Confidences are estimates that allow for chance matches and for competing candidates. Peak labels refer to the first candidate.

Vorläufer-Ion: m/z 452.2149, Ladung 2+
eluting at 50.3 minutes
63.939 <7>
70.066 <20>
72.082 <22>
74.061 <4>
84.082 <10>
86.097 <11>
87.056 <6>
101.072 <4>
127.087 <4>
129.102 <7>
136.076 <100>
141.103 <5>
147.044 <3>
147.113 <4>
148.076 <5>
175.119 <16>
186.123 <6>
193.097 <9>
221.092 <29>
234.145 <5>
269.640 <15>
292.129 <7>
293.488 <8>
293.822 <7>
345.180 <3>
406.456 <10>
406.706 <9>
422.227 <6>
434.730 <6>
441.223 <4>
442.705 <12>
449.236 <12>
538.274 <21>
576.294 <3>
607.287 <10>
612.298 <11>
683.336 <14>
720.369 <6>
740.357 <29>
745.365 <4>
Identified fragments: {"147.113": "y1 +K", "234.145": "y2 +S", "449.236": "y4 +SQ", "612.298": "y5 +Y", "683.336": "y6 +A", "740.357": "y7 +G", "221.092": "b2 +YG", "292.129": "b3 +A", "129.102": "y1-H2O", "345.180": "y3-NH3", "193.097": "a2", "84.082": "Imm-K-NH3", "101.072": "Imm-Q", "136.076": "Imm-Y"}
Candidate peptides:
#1 YGAYSQSK: 0.99
Elemental formula: C40H58N10O14; Monoisotopic mass: 902.4134 Da; Share of listed intensity explained: 51%; Bond coverage: 6 of 7; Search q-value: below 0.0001; Stretches of unproven order: S5-Q6

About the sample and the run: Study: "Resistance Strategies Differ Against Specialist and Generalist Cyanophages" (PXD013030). Sample conditions: organism: Synechococcus; treatment: cyanophage infection. Digested with trypsin. Acquisition details: instrument Q Exactive, fragmentation HCD.